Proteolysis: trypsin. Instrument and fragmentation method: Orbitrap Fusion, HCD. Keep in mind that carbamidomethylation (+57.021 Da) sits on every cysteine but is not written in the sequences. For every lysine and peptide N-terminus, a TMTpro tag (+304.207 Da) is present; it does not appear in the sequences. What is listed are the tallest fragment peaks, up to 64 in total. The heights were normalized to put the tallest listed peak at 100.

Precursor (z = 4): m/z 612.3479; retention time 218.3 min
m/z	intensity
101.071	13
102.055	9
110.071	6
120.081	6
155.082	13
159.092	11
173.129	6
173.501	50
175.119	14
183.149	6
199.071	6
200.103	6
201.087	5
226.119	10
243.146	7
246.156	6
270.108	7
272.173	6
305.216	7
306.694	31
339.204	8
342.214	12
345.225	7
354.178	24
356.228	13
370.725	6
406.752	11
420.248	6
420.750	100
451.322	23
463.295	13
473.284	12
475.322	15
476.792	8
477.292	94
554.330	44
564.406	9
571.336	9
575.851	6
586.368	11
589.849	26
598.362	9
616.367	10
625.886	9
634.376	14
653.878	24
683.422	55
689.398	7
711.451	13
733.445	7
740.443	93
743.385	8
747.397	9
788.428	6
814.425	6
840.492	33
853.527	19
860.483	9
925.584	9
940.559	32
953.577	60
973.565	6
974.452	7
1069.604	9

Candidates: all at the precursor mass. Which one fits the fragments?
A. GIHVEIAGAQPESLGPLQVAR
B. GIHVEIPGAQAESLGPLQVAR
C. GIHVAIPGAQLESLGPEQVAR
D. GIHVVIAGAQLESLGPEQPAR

Option: B; peptide: GIHVEIPGAQAESLGPLQVAR. Counting the matched b and y ions gives 22 for A, 24 for B, 8 for C and 7 for D.

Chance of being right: 99%
Identified fragments: 175.119 = y1; 246.156 = y2; 345.225 = y3; 473.284 = y4; 586.368 = y5; 683.422 = y6; 342.214 = y6^2; 740.443 = y7; 370.725 = y7^2; 853.527 = y8; 940.559 = y9; 1069.604 = y10; 475.322 = b2; 306.694 = b3^2; 711.451 = b4; 356.228 = b4^2; 840.492 = b5; 420.750 = b5^2; 953.577 = b6; 477.292 = b6^2; 554.330 = b8^2; 589.849 = b9^2; 653.878 = b10^2; 689.398 = b11^2; 788.428 = b13-H2O^2; 925.584 = a6; 155.082 = internal-PG; 200.103 = internal-AQ; 201.087 = internal-AE; 226.119 = internal-PGA; 339.204 = internal-PLQ; 354.178 = internal-PGAQ; 101.071 = immonium Q; 102.055 = immonium E; 110.071 = immonium H; 305.216 = intact tag
Probable second peptide in the scan: ELSVQCAGDWLPR, charge 3, m/z 612.32; its peaks: 272.173 = y2; 571.336 = y4; 634.376 = b3; 733.445 = b4; 743.385 = y6; 814.425 = y7; 974.452 = y8